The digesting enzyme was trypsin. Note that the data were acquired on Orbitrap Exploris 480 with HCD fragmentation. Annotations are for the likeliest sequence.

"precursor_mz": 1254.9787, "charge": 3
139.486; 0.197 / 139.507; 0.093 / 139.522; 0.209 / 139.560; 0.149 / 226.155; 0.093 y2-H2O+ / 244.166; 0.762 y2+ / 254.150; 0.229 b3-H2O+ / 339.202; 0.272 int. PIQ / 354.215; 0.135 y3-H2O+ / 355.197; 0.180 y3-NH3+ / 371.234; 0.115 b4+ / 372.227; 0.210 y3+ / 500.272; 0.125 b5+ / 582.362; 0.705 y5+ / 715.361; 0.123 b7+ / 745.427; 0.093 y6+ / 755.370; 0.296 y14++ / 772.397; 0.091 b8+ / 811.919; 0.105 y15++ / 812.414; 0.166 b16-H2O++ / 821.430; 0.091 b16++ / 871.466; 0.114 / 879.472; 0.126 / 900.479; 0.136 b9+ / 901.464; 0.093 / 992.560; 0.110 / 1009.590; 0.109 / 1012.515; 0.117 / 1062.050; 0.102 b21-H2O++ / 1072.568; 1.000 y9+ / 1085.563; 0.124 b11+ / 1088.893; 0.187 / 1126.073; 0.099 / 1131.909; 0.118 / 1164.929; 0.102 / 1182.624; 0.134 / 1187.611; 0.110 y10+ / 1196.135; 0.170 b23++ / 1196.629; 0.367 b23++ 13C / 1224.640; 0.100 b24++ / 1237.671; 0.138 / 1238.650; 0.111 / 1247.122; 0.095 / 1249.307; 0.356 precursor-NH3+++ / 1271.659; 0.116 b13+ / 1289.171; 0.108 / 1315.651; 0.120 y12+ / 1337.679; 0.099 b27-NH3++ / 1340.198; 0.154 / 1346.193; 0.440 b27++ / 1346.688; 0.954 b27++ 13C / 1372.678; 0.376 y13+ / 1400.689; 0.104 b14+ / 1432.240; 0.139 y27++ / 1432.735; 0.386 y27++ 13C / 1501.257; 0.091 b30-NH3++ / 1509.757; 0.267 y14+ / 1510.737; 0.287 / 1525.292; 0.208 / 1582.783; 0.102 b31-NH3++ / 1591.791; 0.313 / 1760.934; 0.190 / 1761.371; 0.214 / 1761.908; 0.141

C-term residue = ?
Lysine, i.e. K.

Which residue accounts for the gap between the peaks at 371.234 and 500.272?
Spacing 129.038 -> glutamate (E), residue mass 129.043.

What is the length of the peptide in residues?
Peptide length = 36 residues.

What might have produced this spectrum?
  GTLVESQGKGQSVEIQVASLEIHGGADPETYPIQPK, firm, 99%